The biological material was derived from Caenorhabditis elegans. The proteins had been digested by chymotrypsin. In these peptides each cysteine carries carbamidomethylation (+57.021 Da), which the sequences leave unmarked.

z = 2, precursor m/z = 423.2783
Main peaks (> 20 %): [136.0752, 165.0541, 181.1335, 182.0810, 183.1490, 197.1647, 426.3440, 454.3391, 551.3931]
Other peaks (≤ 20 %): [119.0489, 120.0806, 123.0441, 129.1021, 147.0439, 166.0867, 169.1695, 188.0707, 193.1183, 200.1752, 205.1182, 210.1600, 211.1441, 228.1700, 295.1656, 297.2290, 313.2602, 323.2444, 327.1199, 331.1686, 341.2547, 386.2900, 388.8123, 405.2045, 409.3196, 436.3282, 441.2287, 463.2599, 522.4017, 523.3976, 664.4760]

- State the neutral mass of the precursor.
  Mass (neutral) 844.542 Da, computed as (m/z − 1.00728) × 2.

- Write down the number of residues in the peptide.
  Residues: 7.

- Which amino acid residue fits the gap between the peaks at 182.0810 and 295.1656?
  Gap 113.0846: leucine or isoleucine (L/I), residue mass 113.0841.

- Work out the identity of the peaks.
  182.08	y1
295.17	y2
228.17	b2
341.25	b3
454.34	b4
551.39	b5
664.48	b6
210.16	b2-H2O
211.14	b2-NH3
323.24	b3-H2O
436.33	b4-H2O
200.18	a2
313.26	a3
426.34	a4
523.40	a5
136.08	imm Y

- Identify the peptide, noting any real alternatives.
  KVLLPIY
Probability correct: 0.98